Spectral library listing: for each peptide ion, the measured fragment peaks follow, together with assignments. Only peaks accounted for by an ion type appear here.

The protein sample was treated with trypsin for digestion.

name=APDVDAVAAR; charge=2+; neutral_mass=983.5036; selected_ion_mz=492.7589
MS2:
(141.102 | 275) (a2+)
(158.093 | 173) (y1-NH3+)
(169.097 | 224) (b2+)
(175.119 | 1000) (y1+)
(284.123 | 344) (b3+)
(457.240 | 296) (y9++)
(487.299 | 566) (y5+)
(602.321 | 687) (y6+)
(701.392 | 527) (y7+)
(816.415 | 624) (y8+)
//
How sure: very strong, 99%

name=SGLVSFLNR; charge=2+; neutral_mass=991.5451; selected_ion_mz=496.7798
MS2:
(120.081 | 454) (immonium F)
(143.118 | 83) (int GL-CO)
(145.060 | 76) (b2+)
(158.092 | 84) (y1-NH3+)
(169.097 | 46) (int VS-H2O)
(171.112 | 76) (int GL)
(175.119 | 380) (y1+)
(185.165 | 196) (int LV-CO)
(187.108 | 39) (int VS)
(207.112 | 45) (int SF-CO)
(213.159 | 35) (int LV)
(235.107 | 72) (int SF)
(258.144 | 453) (b3+)
(272.135 | 146) (y2-NH3+)
(289.161 | 56) (y2+)
(348.192 | 33) (int SFL)
(385.217 | 90) (y3-NH3+)
(402.245 | 126) (y3+)
(532.287 | 33) (y4-NH3+)
(549.317 | 165) (y4+)
(619.320 | 34) (y5-NH3+)
(636.345 | 1000) (y5+)
(735.413 | 493) (y6+)
//
How sure: very strong, 99%

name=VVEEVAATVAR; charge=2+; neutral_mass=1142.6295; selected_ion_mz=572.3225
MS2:
(158.092 | 191) (y1-NH3+)
(171.149 | 1000) (a2+)
(175.119 | 561) (y1+)
(199.143 | 515) (b2+)
(358.160 | 144) (int VEE)
(446.271 | 258) (y4+)
(517.306 | 256) (y5+)
(588.345 | 474) (y6+)
(687.409 | 250) (y7+)
(816.453 | 366) (y8+)
(945.503 | 602) (y9+)
//
How sure: very strong, 99%

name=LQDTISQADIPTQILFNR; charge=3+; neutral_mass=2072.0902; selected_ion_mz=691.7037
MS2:
(120.081 | 159) (immonium F)
(171.113 | 182) (int PT-CO)
(175.119 | 176) (y1+)
(181.097 | 76) (int PT-H2O)
(199.108 | 98) (int PT)
(199.180 | 106) (int IL-CO)
(201.123 | 63) (int IS)
(216.098 | 182) (int SQ)
(217.082 | 50) (int DT)
(225.124 | 64) (b2-NH3+)
(227.175 | 280) (int IL)
(230.113 | 60) (int TQ)
(242.149 | 202) (b2+)
(244.093 | 55) (int QD)
(272.135 | 66) (y2-NH3+)
(287.136 | 48) (int SQA)
(289.162 | 96) (y2+)
(309.155 | 128) (int PTQ-H2O)
(312.156 | 100) (int DTI-H2O)
(315.132 | 58) (int QAD)
(327.167 | 177) (int PTQ)
(330.166 | 57) (int DTI)
(357.176 | 100) (b3+)
(402.161 | 182) (int SQAD)
(436.230 | 211) (y3+)
(458.224 | 151) (b4+)
(494.782 | 140) (y8++)
(543.313 | 50) (a5+)
(549.315 | 355) (y4+)
(553.297 | 72) (b5-H2O+)
(571.312 | 116) (b5+)
(662.397 | 261) (y5+)
(773.430 | 55) (y6-NH3+)
(790.457 | 247) (y6+)
(891.505 | 231) (y7+)
(970.542 | 145) (y8-H2O+)
(972.457 | 105) (b9+)
(988.557 | 1000) (y8+)
//
How sure: very strong, 99%

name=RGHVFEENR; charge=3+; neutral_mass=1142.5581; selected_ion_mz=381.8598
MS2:
(120.081 | 579) (immonium F)
(157.108 | 24) (y1-H2O+)
(158.092 | 52) (y1-NH3+)
(167.093 | 19) (b3-H2O++)
(175.119 | 145) (y1+)
(176.098 | 222) (b3++)
(195.088 | 17) (int GH)
(197.103 | 40) (b2-NH3+)
(214.130 | 60) (b2+)
(219.149 | 57) (int VF-CO)
(225.633 | 40) (b4++)
(241.081 | 22) (int EE-H2O)
(247.142 | 18) (int VF)
(249.123 | 52) (int FE-CO)
(259.091 | 13) (int EE)
(272.135 | 112) (y2-NH3+)
(277.118 | 55) (int FE)
(289.162 | 260) (y2+)
(323.194 | 303) (a3+)
(333.179 | 40) (b3-H2O+)
(334.161 | 40) (b3-NH3+)
(351.188 | 1000) (b3+)
(363.686 | 12) (b6++)
(400.192 | 38) (y3-H2O+)
(401.179 | 26) (y3-NH3+)
(418.204 | 168) (y3+)
(422.262 | 208) (a4+)
(450.257 | 195) (b4+)
(529.237 | 76) (y4-H2O+)
(547.247 | 339) (y4+)
(597.325 | 14) (b5+)
(676.305 | 15) (y5-H2O+)
(677.287 | 30) (y5-NH3+)
(694.315 | 401) (y5+)
(793.382 | 44) (y6+)
//
How sure: very strong, 99%